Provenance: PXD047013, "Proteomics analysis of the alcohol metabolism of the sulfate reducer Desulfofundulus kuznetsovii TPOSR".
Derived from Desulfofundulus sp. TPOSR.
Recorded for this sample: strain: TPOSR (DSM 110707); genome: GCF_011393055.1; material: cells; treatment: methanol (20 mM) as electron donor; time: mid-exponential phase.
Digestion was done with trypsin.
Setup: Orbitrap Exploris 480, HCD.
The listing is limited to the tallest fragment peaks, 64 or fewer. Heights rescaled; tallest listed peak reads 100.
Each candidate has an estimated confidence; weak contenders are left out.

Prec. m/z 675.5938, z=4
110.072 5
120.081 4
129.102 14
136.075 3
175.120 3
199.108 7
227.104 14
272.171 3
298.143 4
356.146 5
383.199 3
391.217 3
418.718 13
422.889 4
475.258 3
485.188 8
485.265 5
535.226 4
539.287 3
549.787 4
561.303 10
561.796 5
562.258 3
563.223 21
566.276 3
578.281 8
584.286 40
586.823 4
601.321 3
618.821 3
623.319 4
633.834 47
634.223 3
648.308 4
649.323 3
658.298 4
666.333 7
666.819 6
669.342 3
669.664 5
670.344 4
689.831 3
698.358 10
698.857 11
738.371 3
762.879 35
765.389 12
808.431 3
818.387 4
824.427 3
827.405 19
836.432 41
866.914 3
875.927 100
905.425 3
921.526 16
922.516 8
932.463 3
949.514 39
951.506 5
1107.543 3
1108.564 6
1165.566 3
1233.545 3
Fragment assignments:
875.927  y17++
633.834  y13++
836.432  b8+
584.286  y17+++
949.514  b9+
762.879  y15++
827.405  y16++
227.104  internal PE
418.718  b8++
765.389  b7+
698.857  y14++ 13C
698.358  y14++
485.188  internal PEEE
199.108  internal PE-CO
356.146  internal PEE
951.506  y10-H2O+
485.265  y10++
818.387  y16-H2O++
422.889  y13+++
549.787  y11++
298.143  internal APE
932.463  y18++
475.258  b9++
383.199  b7++
808.431  a8+
539.287  b5+
1107.543  y22-H2O++
175.120  y1+
866.914  y17-H2O++
689.831  y14-NH3++
Match: VDRPAPEALPEEEPAEAAAERPAGAR
Chance of being right: 0.90
Molecular formula: C114H183N35O41
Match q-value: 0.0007
Neutral mass: 2698.346 Da